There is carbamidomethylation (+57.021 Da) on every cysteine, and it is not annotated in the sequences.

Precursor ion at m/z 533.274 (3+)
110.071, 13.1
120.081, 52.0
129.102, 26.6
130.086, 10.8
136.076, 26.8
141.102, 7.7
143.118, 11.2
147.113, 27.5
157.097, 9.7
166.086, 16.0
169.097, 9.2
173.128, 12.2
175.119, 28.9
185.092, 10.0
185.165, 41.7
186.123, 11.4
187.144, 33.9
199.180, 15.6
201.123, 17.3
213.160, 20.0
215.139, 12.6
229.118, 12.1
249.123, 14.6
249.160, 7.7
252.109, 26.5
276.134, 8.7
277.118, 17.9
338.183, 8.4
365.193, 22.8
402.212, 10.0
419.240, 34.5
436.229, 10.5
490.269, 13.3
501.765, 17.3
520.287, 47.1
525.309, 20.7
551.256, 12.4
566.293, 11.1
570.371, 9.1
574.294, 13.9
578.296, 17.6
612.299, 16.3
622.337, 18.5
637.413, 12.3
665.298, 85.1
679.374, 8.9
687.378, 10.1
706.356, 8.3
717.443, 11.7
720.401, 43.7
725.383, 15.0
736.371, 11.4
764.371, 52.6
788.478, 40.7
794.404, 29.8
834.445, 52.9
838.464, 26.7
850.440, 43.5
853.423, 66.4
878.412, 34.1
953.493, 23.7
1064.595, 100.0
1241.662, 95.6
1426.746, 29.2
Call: NHIADNVNVTTPFR
Certainty: secure
Mods: none | Elemental formula: C69H108N22O22 | Matched intensity: 34% | Bond coverage: 10 of 13 | Measured neutral mass: 1596.800 Da | Order not shown by the fragments: N1-H2, V9-T10, P12-F13
Fragment annotation: {"175.119": "y1", "419.240": "y3", "520.287": "y4", "720.401": "y6", "834.445": "y7", "252.109": "b2", "365.193": "b3", "436.229": "b4", "551.256": "b5", "276.134": "b5²⁺", "665.298": "b6", "764.371": "b7", "878.412": "b8", "402.212": "y3-NH3", "736.371": "a7", "110.071": "imm. H", "120.081": "imm. F"}

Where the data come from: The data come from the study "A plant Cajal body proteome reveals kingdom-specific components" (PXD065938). The sample comes from Nicotiana benthamiana. For digestion, trypsin was used. Fragment m/z values are singly charged equivalents where a charge could be assigned, and as recorded otherwise.